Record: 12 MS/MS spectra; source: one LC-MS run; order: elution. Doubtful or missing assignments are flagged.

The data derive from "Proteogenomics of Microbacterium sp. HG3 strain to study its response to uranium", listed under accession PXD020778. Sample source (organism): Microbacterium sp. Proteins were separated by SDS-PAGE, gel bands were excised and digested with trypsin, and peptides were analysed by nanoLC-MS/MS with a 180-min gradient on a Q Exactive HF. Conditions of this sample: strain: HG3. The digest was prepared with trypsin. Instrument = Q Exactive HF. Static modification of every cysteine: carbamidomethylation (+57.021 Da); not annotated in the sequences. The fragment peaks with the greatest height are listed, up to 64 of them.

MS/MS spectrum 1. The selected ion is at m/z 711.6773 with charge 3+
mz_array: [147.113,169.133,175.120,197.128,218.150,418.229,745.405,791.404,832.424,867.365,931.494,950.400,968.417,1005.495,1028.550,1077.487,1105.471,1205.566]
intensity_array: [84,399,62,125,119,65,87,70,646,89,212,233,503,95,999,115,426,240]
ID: AERDTYMTHPVSNQLSQR, 0.90
Chemical formula: C88H141N29O31S
Interpreted peaks:
- 169.133: internal-PV-CO
- 175.120: y1
- 197.128: internal-PV
- 745.405: y6
- 832.424: y7
- 867.365: b7
- 931.494: y8
- 950.400: b8-H2O
- 968.417: b8
- 1028.550: y9
- 1105.471: b9

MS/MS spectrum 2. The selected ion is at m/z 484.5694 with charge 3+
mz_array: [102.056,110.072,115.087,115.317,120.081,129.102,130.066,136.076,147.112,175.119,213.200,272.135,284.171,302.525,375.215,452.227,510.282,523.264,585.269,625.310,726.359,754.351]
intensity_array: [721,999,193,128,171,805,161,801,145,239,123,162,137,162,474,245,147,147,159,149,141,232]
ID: RAFYSELDDAHK, 0.99
Chemical formula: C64H94N18O21
Interpreted peaks:
- 102.056: E immonium
- 110.072: H immonium
- 120.081: F immonium
- 129.102: y1-H2O
- 136.076: Y immonium
- 147.112: y1
- 284.171: y2
- 375.215: b3
- 452.227: y4-H2O
- 585.269: y5
- 625.310: b5
- 726.359: a6
- 754.351: b6

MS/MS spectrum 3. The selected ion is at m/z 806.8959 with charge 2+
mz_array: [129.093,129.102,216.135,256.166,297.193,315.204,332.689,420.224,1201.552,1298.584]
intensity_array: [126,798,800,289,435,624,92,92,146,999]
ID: SKVPSCQSGYVCLK, 0.90
Chemical formula: C68H113N19O22S2
Interpreted peaks:
- 129.102: y1-H2O
- 216.135: b2
- 297.193: b3-H2O
- 315.204: b3
- 420.224: y3
- 1201.552: y10
- 1298.584: y11

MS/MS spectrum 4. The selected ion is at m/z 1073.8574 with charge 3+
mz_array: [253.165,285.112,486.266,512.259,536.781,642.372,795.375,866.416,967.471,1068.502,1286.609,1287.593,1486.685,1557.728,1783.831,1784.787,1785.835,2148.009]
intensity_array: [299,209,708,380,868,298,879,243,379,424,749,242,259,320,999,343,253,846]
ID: IRSERPAFDLNHPEAAEFATTAPGEREAH, 0.90
Chemical formula: C139H211N43O46
Interpreted peaks:
- 253.165: b2-NH3
- 486.266: b4
- 512.259: y4
- 536.781: b9^2+
- 642.372: b5
- 795.375: y7
- 866.416: y8
- 967.471: y9
- 1068.502: y10
- 1286.609: y12
- 1486.685: y14
- 1557.728: y15
- 1783.831: y17
- 2148.009: y20

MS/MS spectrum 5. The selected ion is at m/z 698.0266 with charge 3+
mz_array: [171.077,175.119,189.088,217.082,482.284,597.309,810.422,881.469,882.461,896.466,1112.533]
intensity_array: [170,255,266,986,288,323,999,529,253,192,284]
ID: TDVDSPRPMLVAGGVDVHAR, 0.90
Chemical formula: C88H146N28O29S
Interpreted peaks:
- 175.119: y1
- 189.088: a2
- 217.082: b2
- 482.284: y4
- 597.309: y5
- 810.422: y8
- 881.469: y9
- 1112.533: b10

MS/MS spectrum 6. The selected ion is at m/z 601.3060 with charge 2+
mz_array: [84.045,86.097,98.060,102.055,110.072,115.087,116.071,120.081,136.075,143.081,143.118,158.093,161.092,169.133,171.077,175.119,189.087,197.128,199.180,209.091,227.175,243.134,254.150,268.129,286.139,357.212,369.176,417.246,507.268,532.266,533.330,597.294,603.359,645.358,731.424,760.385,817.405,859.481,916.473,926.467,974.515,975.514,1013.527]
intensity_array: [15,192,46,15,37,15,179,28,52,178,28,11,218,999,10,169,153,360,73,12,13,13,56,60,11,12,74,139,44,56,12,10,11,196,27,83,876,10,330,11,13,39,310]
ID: STPVGDLDLER, 0.99
Chemical formula: C50H84N14O20
Interpreted peaks:
- 84.045: E-H2O immonium
- 86.097: L/I immonium
- 102.055: E immonium
- 158.093: y1-NH3
- 161.092: a2
- 169.133: internal-PV-CO
- 171.077: b2-H2O
- 175.119: y1
- 189.087: b2
- 197.128: internal-PV
- 243.134: internal-LE
- 254.150: internal-PVG
- 268.129: b3-H2O
- 286.139: b3
- 369.176: internal-PVGD
- 417.246: y3
- 507.268: y9^2+
- 645.358: y5
- 760.385: y6
- 817.405: y7
- 916.473: y8
- 1013.527: y9

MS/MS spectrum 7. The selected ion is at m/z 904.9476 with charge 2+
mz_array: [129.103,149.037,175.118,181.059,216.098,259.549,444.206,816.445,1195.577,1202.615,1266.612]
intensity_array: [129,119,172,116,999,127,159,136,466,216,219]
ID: SQIDVAYESPM[Oxidation]AIVNR, 0.90
Chemical formula: C77H125N21O27S
Interpreted peaks:
- 175.118: y1
- 216.098: b2
- 444.206: b4
- 816.445: y7
- 1195.577: y10
- 1202.615: y11-CH4SO
- 1266.612: y11

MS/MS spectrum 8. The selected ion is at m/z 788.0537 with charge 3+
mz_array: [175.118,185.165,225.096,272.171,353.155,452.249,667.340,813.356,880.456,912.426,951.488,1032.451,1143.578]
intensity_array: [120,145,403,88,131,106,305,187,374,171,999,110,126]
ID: SHQTMLDVTGNNIANVNTTGFK, 0.90
Chemical formula: C99H160N30O35S
Interpreted peaks:
- 225.096: b2
- 353.155: b3
- 452.249: y4
- 667.340: y6
- 813.356: b7
- 880.456: y8
- 912.426: b8
- 951.488: y9

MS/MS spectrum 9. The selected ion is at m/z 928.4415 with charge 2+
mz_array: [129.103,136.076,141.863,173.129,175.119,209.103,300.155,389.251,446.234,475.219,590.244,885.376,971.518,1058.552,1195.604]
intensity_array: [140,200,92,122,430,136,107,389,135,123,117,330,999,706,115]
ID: [Gln->pyro-Glu]-QSYLDAHSPEGLADTLR, 0.90
Chemical formula: C80H122N22O29
Interpreted peaks:
- 136.076: Y immonium
- 175.119: y1
- 209.103: internal-AH
- 300.155: internal-LDA
- 389.251: y3
- 475.219: b4
- 590.244: b5
- 885.376: b8
- 971.518: y9
- 1058.552: y10
- 1195.604: y11

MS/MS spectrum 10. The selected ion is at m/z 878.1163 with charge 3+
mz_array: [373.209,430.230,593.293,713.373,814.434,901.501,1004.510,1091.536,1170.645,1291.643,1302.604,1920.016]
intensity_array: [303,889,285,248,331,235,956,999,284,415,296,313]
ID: LRRGDDWTILDTVSPNLSYGPEK, 0.90
Chemical formula: C116H182N32O38
Interpreted peaks:
- 373.209: y3
- 430.230: y4
- 593.293: y5
- 713.373: b6
- 1004.510: y9
- 1091.536: y10
- 1291.643: y12

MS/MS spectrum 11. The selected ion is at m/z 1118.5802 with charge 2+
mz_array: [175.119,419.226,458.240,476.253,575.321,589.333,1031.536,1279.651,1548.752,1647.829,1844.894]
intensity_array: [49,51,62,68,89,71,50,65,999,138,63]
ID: GISAFLVPGDSESLSFGAPEKK, 0.60 / none of these, 0.40
Interpreted peaks:
- 419.226: internal-ISAF
- 458.240: b5-H2O
- 476.253: b5
- 589.333: b6
- 1279.651: y12
- 1548.752: y15
- 1647.829: y16

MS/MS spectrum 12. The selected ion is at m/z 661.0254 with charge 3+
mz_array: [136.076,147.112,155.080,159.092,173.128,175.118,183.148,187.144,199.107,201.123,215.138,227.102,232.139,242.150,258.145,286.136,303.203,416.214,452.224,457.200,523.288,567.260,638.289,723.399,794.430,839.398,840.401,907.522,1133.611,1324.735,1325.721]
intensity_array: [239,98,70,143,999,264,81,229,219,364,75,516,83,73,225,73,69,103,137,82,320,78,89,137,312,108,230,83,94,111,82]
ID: ITSNIFTAPEIATVGYGVK, 0.99
Chemical formula: C91H145N21O28
Interpreted peaks:
- 136.076: Y immonium
- 147.112: y1
- 187.144: a2
- 215.138: b2
- 258.145: internal-TVG
- 303.203: y3
- 416.214: b4
- 523.288: y5
- 723.399: y7
- 794.430: y8
- 907.522: y9
- 1133.611: y11